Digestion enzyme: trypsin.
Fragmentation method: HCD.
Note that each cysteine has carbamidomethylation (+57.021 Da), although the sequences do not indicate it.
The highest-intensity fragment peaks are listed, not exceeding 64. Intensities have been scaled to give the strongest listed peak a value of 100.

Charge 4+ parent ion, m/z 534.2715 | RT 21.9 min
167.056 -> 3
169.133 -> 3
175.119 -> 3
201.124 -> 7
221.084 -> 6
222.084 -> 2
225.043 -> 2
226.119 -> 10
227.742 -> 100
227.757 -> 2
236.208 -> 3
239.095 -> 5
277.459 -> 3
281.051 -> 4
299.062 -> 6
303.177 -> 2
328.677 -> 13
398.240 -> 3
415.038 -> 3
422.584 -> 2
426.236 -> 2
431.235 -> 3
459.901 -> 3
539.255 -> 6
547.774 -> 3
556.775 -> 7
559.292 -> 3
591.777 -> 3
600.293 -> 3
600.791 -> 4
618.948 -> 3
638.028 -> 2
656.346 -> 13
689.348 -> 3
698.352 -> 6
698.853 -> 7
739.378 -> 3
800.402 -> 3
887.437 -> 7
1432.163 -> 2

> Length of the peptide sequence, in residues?
Its length is 20 residues.

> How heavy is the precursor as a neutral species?
Taking the proton mass 1.00728 off the m/z and then multiplying by 4 gives 2133.057 Da.

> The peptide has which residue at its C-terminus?
Arginine, i.e. R.

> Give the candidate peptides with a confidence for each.
LSPQGQQPVSPQSGSPQQQR (near certain)

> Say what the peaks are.
175.119 -> y1 | 201.124 -> b2 | 303.177 -> y2 | 328.677 -> y5²⁺ | 398.240 -> a4 | 426.236 -> b4 | 431.235 -> y3 | 539.255 -> int(PQGQQ) | 547.774 -> y10-H2O²⁺ | 556.775 -> y10²⁺ | 559.292 -> y4 | 591.777 -> y11-NH3²⁺ | 600.293 -> y11²⁺ | 600.791 -> y11²⁺+i | 656.346 -> y5 | 689.348 -> y13-H2O²⁺ | 698.352 -> y13²⁺ | 698.853 -> y13²⁺+i | 739.378 -> b7 | 800.402 -> y7 | 887.437 -> y8

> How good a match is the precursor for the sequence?
That is an error of +0.3 ppm, since the calculated m/z is 534.2713.

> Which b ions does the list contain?
b2, b4 and b7.